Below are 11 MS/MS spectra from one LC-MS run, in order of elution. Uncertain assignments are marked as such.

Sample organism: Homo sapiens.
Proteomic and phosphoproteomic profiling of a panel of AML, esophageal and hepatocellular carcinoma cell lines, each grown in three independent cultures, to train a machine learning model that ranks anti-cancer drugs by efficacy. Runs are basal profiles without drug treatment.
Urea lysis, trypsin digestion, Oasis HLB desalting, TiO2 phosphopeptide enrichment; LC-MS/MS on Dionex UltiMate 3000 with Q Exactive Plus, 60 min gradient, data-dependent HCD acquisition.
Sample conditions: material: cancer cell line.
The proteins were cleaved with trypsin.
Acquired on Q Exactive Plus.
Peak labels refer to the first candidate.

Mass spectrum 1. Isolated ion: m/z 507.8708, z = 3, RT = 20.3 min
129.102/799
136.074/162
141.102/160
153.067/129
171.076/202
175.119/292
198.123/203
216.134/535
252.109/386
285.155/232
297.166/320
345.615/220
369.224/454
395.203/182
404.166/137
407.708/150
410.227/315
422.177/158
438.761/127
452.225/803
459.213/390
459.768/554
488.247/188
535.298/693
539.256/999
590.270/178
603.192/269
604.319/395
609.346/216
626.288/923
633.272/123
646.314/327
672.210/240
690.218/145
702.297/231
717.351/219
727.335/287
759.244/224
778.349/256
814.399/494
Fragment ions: 175.119 = y1 +R; 395.203 = y3 +GY; 452.225 = y4 +G; 539.256 = y5 +S; 626.288 = y6 +S; 727.335 = y7 +T; 252.109 = b2 +HN; 422.177 = b4-98; 603.192 = b5-18; 690.218 = b6-18; 345.615 = b6-18^2+; 136.074 = Imm-Y
First choice: HNS(ph)TTSSTSSGGYR
Posterior probability: 55%
Other possibilities: HNST(ph)TSSTSSGGYR - 15%; HNSTT(ph)SSTSSGGYR - 10%; HNSTTS(ph)STSSGGYR - 10%
Positional isomers that this scan does not fully resolve.
Neutral mass: 1520.591 Da

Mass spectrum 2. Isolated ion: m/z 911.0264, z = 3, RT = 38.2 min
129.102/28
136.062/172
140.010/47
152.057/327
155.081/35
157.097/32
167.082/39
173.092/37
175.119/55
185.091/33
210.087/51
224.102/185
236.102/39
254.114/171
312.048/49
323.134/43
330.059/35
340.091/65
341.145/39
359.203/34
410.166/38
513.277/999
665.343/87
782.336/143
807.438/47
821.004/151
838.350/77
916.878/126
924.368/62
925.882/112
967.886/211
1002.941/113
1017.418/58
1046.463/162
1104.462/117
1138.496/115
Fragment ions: 175.119 = y1 +R; 359.203 = y3 +PS; 513.277 = y5 +PG; 838.350 = y15^2+; 924.368 = y17^2+ +GD; 967.886 = y18^2+ +S; 1017.418 = y19^2+ +V; 173.092 = b2 +AT; 340.091 = b3 +S(ph); 155.081 = b2-18; 157.097 = int. PS-28; 167.082 = int. PS-18; 185.091 = int. PS
First choice: ATS(ph)PSSSVSGDFDDGHHSVST(ph)PGPSR
Posterior probability: 40%
Other possibilities: ATS(ph)PSSSVSGDFDDGHHS(ph)VSTPGPSR - 25%; ATS(ph)PSSSVSGDFDDGHHSVS(ph)TPGPSR - 15%
Positional isomers that this scan does not fully resolve.
Neutral mass: 2730.057 Da

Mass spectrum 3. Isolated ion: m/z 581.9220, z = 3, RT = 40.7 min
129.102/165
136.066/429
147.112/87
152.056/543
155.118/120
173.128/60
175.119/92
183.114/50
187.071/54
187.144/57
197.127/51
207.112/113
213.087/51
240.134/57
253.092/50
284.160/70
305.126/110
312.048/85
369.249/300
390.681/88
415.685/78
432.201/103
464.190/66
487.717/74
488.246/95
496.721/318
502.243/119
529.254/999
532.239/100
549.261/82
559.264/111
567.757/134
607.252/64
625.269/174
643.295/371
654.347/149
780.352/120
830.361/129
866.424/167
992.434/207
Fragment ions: 175.119 = y1 +R; 432.201 = y3 +PC(cam); 529.254 = y4 +P; 643.295 = y5 +N; 780.352 = y6 +H; 390.681 = y6^2+; 992.434 = y8 +PD; 496.721 = y8^2+; 532.239 = y9^2+ +A; 567.757 = y10^2+ +A; 625.269 = y11^2+ +D; 487.717 = y8-18^2+; 183.114 = b2-98; 284.160 = b3-98; 654.347 = b7-98; 866.424 = b9-98; 502.243 = b10-98^2+; 559.264 = b11-98^2+; 253.092 = a2; 549.261 = p-98^3+; 187.071 = int. DA; 213.087 = int. PD; 240.134 = int. AAP; 464.190 = int. PDHN
First choice: S(ph)LTLDAAPDHNPPC(cam)R
Posterior probability: 90%
Other possibilities: SLT(ph)LDAAPDHNPPC(cam)R - 5%
Positional isomers that this scan does not fully resolve.
Formula: C69H111N22O27PS; Calculated mass: 1742.7447 Da; Mass error: -0.3 ppm; Share of listed intensity explained: 60%; Neutral mass: 1742.744 Da; Order taken from the database: S1-L4, P8-D9, P13-C14

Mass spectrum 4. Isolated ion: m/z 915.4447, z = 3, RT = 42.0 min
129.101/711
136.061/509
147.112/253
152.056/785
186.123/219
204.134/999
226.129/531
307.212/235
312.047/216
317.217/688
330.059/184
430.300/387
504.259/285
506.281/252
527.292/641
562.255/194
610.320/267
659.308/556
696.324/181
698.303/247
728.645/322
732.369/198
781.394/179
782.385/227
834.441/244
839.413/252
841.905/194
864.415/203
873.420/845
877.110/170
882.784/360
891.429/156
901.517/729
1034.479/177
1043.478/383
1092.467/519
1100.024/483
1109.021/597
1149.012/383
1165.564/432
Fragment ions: 147.112 = y1 +K; 204.134 = y2 +G; 317.217 = y3 +I; 430.300 = y4 +I; 901.517 = y8; 834.441 = b8; 129.101 = y1-18; 186.123 = y2-18; 307.212 = b3-18; 873.420 = b17-98^2+; 1092.467 = b20-18^2+; 1109.021 = b21-98^2+; 1149.012 = b21-18^2+; 1165.564 = b22-98^2+; 882.784 = p-98^3+
First choice: KPVGEVHSQFSTGHANS(ph)PC(cam)TIIIGK
Posterior probability: 85%
Formula: C116H187N34O39PS; Calculated mass: 2743.3153 Da; Mass error: -1.1 ppm; Share of listed intensity explained: 49%; Neutral mass: 2743.312 Da; Order taken from the database: K1-S8, Q9-S17, P18-I21

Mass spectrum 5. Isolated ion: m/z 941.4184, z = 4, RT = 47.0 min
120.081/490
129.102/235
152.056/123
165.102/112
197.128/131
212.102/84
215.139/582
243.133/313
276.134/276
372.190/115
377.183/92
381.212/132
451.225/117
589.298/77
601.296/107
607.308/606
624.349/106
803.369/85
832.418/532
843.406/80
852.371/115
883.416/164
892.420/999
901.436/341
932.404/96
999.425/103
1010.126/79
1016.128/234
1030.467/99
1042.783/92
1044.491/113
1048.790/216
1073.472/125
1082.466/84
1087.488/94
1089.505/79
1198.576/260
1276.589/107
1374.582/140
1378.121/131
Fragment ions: 381.212 = y3 +SFK; 607.308 = y5 +PE; 832.418 = y7 +PQ; 999.425 = y8 +S(ph); 1374.582 = y11 +SC(cam)K; 1048.790 = y27^3+; 1082.466 = y28^3+ +T; 243.133 = b2 +EL; 852.371 = b15^2+; 1030.467 = b18^2+ +DKI; 129.102 = y1-18; 589.298 = y5-18; 901.436 = y8-98; 451.225 = y8-98^2+; 1276.589 = y11-98; 803.369 = y14-98^2+; 1089.505 = y19-98^2+; 1198.576 = y21-98^2+; 1378.121 = y24-98^2+; 372.190 = b3-18; 601.296 = b5-18; 892.420 = b8-18; 215.139 = a2; 276.134 = int. FQ; 377.183 = int. FQT; 120.081 = Imm-F
First choice: ELFQTPGHTEESMTDDKITEVSC(cam)KS(ph)PQPESFK
Posterior probability: 90%
Formula: C157H245N40O61PS2; Calculated mass: 3761.6478 Da; Mass error: -0.9 ppm; Share of listed intensity explained: 80%; Neutral mass: 3761.644 Da; Order taken from the database: E1-L2, F3-Q4, P6-D15, D16-I18, T19-V21, S22-K24, P26-Q27, P28-E29, S30-K32

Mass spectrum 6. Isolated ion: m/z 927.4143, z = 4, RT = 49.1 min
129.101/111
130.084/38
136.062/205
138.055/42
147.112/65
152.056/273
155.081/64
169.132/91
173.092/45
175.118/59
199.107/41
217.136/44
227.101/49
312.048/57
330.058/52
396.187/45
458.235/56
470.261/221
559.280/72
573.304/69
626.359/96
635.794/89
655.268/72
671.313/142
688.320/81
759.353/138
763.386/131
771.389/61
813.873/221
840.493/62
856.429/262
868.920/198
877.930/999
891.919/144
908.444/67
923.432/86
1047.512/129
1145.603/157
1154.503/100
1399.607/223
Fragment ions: 147.112 = y1 +K; 771.389 = y7; 908.444 = y8 +H; 1154.503 = y10 +MD; 1399.607 = y13 +SSA; 813.873 = y16^2+ +AGV; 891.919 = y18^2+ +GV; 129.101 = y1-18; 130.084 = y1-17; 923.432 = b10-98; 173.092 = a2
First choice: EAGSGPARQS(ph)PVAM(ox)ETASTGVAGVSSAMDHTFSTTSK
Posterior probability: 40%
Other possibilities: EAGS(ph)GPARQSPVAM(ox)ETASTGVAGVSSAMDHTFSTTSK - 10%
Positional isomers that this scan does not fully resolve.
Neutral mass: 3705.628 Da

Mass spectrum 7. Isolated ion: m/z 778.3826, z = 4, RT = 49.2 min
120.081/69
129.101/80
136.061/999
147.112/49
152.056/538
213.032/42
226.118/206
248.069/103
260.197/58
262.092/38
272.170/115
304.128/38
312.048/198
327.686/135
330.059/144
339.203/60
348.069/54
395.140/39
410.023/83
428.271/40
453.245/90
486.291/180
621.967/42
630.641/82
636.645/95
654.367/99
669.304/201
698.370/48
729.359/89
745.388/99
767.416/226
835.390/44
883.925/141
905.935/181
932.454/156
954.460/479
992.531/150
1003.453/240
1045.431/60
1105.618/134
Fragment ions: 272.170 = y2 +PR; 428.271 = y3 +R; 654.367 = y5 +PE; 327.686 = y5^2+; 1003.453 = y18^2+; 669.304 = y18^3+; 767.416 = b7; 992.531 = b9 +PQ; 1105.618 = b10 +L; 905.935 = y17-98^2+; 954.460 = y18-98^2+; 339.203 = int. PQL; 453.245 = int. PQGAV
First choice: KWPQGAVPQLPPS(ph)APATSEMTTTPERPR
Posterior probability: 30%
Other possibilities: KWPQGAVPQLPPSAPATSEMTTT(ph)PERPR - 25%; KWPQGAVPQLPPSAPATS(ph)EMTTTPERPR - 15%; KWPQGAVPQLPPSAPAT(ph)SEMTTTPERPR - 10%
Positional isomers that this scan does not fully resolve.
Neutral mass: 3109.501 Da

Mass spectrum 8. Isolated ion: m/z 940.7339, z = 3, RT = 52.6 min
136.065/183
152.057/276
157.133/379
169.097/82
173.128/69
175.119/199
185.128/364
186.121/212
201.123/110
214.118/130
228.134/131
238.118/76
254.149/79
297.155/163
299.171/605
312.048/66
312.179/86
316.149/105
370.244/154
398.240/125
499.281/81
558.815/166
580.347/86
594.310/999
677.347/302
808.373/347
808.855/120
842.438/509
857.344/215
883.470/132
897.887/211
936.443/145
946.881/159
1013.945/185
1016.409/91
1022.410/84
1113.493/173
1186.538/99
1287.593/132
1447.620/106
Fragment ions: 175.119 = y1 +R; 312.179 = y2 +H; 594.310 = y5 +PQG; 857.344 = y14^2+; 185.128 = b2 +AL; 299.171 = b3 +N; 398.240 = b4 +V; 499.281 = b5 +T; 677.347 = y6-98; 936.443 = y8-98; 1016.409 = y8-18; 1287.593 = y11-98; 1447.620 = y12-98; 580.347 = b6-18; 1186.538 = b11-18; 157.133 = a2; 370.244 = a4; 169.097 = int. PA; 173.128 = int. VT-28; 186.121 = int. NV-28; 201.123 = int. VT; 214.118 = int. NV; 228.134 = int. LN; 316.149 = int. TVD
First choice: ALNVTVDVQS(ph)PAC(cam)TSYQMT(ph)PQGHR
Posterior probability: 98%
Formula: C111H180N34O44P2S2; Calculated mass: 2819.1809 Da; Mass error: -0.4 ppm; Share of listed intensity explained: 63%; Neutral mass: 2819.180 Da; Order taken from the database: A1-L2, V6-S10, P11-T19, P20-G22

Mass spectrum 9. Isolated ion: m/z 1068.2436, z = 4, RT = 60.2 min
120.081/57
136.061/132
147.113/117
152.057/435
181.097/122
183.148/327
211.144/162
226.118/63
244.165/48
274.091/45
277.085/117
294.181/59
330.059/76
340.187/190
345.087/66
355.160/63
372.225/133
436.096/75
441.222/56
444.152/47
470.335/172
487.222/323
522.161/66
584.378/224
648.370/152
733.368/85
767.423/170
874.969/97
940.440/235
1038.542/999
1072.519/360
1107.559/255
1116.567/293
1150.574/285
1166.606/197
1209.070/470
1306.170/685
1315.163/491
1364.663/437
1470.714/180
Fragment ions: 147.113 = y1 +K; 470.335 = y4 +PLL; 584.378 = y5 +N; 1166.606 = y11; 874.969 = y16^2+; 1038.542 = y19^2+ +PTE; 1209.070 = y22^2+ +SSS(ph); 1364.663 = y25^2+ +PTL; 1116.567 = y21-98^2+; 522.161 = b5-18; 340.187 = int. PIE; 487.222 = int. PIEM(ox)
First choice: SSS(ph)PTSSLTQPIEM(ox)PTLSSS(ph)PTEERPTVGPGQQDNPLLK
Posterior probability: 25%
Other possibilities: SS(ph)SPTSSLTQPIEM(ox)PTLSSS(ph)PTEERPTVGPGQQDNPLLK - 5%
Positional isomers that this scan does not fully resolve.
Neutral mass: 4268.945 Da

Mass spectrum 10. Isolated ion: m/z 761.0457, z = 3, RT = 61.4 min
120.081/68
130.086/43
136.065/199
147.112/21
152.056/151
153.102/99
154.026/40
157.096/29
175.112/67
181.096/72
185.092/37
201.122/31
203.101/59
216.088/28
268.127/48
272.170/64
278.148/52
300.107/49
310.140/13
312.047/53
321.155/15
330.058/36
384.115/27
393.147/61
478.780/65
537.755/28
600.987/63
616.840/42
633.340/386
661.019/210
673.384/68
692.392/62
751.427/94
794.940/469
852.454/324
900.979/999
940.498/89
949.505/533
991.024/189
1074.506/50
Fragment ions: 272.170 = y2 +PR; 478.780 = y9^2+; 616.840 = y11^2+ +FE; 673.384 = y12^2+ +L; 751.427 = y14^2+ +GV; 794.940 = y15^2+ +S; 852.454 = y16^2+ +D; 900.979 = y17^2+ +P; 949.505 = y18^2+ +P; 633.340 = y18^3+; 203.101 = b2 +TT; 384.115 = b3 +T(ph); 940.498 = y18-18^2+; 991.024 = y19-98^2+; 185.092 = b2-18; 157.096 = int. GV; 201.122 = int. IS; 310.140 = int. PPD; 120.081 = Imm-F
First choice: TTT(ph)PPDSGVLFEGLGISTRPR
Posterior probability: 99%
Formula: C96H158N27O35P; Calculated mass: 2280.1151 Da; Mass error: +0.1 ppm; Share of listed intensity explained: 71%; Neutral mass: 2280.115 Da; Order taken from the database: G8-V9, F11-E12, G13-R19, P20-R21

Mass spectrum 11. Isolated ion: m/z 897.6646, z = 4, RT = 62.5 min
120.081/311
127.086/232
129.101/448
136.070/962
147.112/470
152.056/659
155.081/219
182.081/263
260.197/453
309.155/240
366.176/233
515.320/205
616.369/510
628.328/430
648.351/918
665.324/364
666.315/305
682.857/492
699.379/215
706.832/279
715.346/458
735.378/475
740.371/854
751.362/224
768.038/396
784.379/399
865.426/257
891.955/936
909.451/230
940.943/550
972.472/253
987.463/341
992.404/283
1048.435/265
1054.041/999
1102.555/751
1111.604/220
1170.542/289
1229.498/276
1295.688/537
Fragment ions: 147.112 = y1 +K; 260.197 = y2 +L; 616.369 = y6; 1111.604 = y11; 1295.688 = y13 +PS; 648.351 = y13^2+; 940.943 = y18^2+; 665.324 = y19^3+ +L; 768.038 = y22^3+ +PPN; 628.328 = b6; 1229.498 = b11; 129.101 = y1-18; 682.857 = y14-98^2+; 740.371 = y15-98^2+; 891.955 = y18-98^2+; 1054.041 = y21-98^2+; 1102.555 = y22-98^2+; 784.379 = b8-98; 1048.435 = b10-18; 127.086 = int. GP-28; 155.081 = int. GP; 309.155 = int. PPN; 366.176 = int. GPPN; 120.081 = Imm-F
First choice: KEELGASS(ph)PSYGPPNLGFVDS(ph)PSSGTHLGGLELK
Posterior probability: 65%
Other possibilities: KEELGAS(ph)SPSYGPPNLGFVDS(ph)PSSGTHLGGLELK - 20%
Positional isomers that this scan does not fully resolve.
Neutral mass: 3586.629 Da